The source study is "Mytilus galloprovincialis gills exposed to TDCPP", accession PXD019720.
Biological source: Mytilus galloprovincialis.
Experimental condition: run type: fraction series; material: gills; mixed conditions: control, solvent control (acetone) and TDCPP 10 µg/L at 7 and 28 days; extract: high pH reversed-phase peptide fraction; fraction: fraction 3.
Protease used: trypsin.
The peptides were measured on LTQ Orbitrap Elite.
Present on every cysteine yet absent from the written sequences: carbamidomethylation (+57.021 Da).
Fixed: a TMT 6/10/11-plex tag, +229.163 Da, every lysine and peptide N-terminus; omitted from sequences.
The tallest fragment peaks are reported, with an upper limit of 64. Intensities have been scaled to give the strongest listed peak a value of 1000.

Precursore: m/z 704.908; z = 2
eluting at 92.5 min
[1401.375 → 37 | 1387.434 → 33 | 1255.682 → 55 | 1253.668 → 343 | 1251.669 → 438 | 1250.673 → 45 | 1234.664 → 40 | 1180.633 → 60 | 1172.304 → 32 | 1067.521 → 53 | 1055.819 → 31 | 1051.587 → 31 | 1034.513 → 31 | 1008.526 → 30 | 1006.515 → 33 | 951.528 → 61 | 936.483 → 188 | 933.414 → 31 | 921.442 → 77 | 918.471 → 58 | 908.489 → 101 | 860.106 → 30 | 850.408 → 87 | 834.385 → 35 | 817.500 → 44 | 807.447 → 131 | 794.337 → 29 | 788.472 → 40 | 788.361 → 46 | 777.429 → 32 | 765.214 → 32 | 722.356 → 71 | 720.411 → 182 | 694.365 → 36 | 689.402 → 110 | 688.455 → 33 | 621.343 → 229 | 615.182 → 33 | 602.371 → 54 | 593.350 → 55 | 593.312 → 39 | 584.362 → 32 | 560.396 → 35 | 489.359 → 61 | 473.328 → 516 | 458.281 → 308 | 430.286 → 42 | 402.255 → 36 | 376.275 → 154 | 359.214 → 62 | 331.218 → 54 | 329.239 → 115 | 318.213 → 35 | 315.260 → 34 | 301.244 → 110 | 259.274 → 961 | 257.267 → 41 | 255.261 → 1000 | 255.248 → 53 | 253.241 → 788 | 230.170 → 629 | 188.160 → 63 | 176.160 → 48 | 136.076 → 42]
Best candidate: VEYVSEPK
Match probability: 99%
Not ruled out: none close
PTMs: only the fixed ones | Calculated mass: 1407.8015 Da | Bond coverage: 7 of 7 | Source protein: LIM zinc-binding domain-containing protein (MGAL_10B005440, A0A8B6GV25) | Residues: 135-142 | Precursor neutral mass: 1407.801 Da | Residues whose order the peaks leave open: none
Annotated peaks: 230.17: tag ion | 473.33: y2 | 458.28: b2 | 621.34: b3 | 936.48: b6 | 720.41: b4 | 376.28: y1 | 807.45: b5 | 329.24: b1 | 689.40: y4 | 301.24: a1 | 908.49: a6 | 951.53: y6 | 918.47: b6-H2O | 593.35: a3 | 602.37: y3 | 136.08: imm Y | 430.29: a2 | 788.47: y5 | 584.36: y3-H2O
Likely also present: EAYEQALK/2 at m/z 705.41, with 489.36: y2 | 560.40: y3 | 593.31: b3 | 688.46: y4 | 722.36: b4 | 817.50: y5 | 850.41: b5